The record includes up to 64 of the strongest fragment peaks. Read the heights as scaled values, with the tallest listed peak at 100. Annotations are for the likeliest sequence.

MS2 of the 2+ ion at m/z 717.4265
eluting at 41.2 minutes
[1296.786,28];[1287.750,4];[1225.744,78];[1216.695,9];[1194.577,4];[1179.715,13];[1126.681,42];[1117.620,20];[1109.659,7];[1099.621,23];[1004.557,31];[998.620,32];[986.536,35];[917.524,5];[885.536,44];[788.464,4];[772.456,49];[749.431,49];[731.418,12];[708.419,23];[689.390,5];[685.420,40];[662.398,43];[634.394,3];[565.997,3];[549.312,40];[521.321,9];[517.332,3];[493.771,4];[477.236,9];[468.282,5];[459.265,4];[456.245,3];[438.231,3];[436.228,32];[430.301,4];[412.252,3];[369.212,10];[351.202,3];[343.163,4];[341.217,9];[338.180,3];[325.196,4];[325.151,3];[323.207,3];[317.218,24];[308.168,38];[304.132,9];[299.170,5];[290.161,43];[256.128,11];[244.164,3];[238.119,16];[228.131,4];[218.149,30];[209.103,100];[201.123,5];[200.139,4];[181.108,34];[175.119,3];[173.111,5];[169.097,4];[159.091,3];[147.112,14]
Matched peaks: 147.112 [y_1+ +K]; 218.149 [y_2+ +A]; 317.218 [y_3+ +V]; 430.301 [y_4+ +I]; 517.332 [y_5+ +S]; 685.420 [y_7+ +PA]; 772.456 [y_8+ +S]; 885.536 [y_9+ +L]; 998.620 [y_10+ +L]; 1126.681 [y_11+ +Q]; 1225.744 [y_12+ +V]; 1296.786 [y_13+ +A]; 209.103 [b_2+ +HA]; 308.168 [b_3+ +V]; 436.228 [b_4+ +Q]; 549.312 [b_5+ +L]; 662.398 [b_6+ +L]; 749.431 [b_7+ +S]; 917.524 [b_9+ +PA]; 459.265 [b_9++]; 1004.557 [b_10+ +S]; 1117.620 [b_11+ +I]; 1216.695 [b_12+ +V]; 1287.750 [b_13+ +A]; 200.139 [y_2-H2O+]; 201.123 [y_2-NH3+]; 1109.659 [y_11-NH3+]; 290.161 [b_3-H2O+]; 731.418 [b_7-H2O+]; 986.536 [b_10-H2O+]; 493.771 [b_10-H2O++]; 1099.621 [b_11-H2O+]; 181.108 [a_2+]; 521.321 [a_5+]; 708.419 [precursor-H2O++]; 169.097 [internal PA]; 228.131 [internal VQ]; 238.119 [internal SPA-H2O]; 256.128 [internal SPA]; 299.170 [internal AVQ]; 341.217 [internal VQL]; 343.163 [internal SPAS]; 369.212 [internal LSPA]; 412.252 [internal AVQL]; 468.282 [internal PASIV]
Match: HAVQLLSPASIVAK
Estimated probability: 0.99
Also possible: nothing close
Modified residues: none
Chemical formula: C65H112N18O18
Share of listed intensity explained: 92%
Cleavages seen: 12 of 13
Neutral mass: 1432.838 Da
Order taken from the database: P8-A9

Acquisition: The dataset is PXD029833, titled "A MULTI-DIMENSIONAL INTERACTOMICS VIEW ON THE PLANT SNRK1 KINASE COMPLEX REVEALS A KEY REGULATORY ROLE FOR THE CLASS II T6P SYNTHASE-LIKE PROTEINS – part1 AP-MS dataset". The sample analysed here came from Arabidopsis thaliana. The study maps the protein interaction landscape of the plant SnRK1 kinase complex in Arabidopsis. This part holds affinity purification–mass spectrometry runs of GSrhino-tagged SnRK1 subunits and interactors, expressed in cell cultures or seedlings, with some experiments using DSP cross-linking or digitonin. The peptides come from proteins digested with trypsin.